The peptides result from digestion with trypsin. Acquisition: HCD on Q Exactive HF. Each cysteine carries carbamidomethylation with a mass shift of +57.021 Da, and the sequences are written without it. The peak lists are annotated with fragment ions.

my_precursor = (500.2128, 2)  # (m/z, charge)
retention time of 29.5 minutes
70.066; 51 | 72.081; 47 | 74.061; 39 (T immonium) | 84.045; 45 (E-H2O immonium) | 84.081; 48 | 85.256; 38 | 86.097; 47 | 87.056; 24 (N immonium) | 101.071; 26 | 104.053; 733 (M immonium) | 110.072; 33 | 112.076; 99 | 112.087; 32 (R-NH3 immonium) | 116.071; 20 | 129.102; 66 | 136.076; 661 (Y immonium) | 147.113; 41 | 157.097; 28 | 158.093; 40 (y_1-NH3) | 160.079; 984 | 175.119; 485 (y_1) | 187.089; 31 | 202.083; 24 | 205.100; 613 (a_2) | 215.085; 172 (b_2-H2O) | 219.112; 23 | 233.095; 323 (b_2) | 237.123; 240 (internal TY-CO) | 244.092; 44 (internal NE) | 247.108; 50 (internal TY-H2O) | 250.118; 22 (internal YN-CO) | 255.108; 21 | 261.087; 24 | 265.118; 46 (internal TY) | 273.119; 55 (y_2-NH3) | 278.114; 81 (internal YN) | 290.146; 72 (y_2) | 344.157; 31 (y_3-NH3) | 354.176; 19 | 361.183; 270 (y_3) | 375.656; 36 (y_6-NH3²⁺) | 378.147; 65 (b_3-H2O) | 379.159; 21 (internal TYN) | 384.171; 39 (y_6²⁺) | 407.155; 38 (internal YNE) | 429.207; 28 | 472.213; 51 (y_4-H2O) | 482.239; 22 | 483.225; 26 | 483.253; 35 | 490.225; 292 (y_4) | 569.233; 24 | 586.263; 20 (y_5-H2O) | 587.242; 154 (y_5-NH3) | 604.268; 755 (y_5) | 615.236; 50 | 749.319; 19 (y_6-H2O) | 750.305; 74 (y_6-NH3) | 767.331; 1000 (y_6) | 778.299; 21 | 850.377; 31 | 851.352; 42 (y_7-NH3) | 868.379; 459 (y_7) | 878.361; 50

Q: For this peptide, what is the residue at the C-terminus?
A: Residue: arginine (R).

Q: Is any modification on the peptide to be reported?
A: None.

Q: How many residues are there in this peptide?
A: 8 residues.

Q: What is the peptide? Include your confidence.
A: MTYNEADR
How sure: secure, 99%

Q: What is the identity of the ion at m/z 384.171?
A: The peak at m/z 384.171 comes from y_6²⁺, that is, the last 6 residues (YNEADR), charge 2+.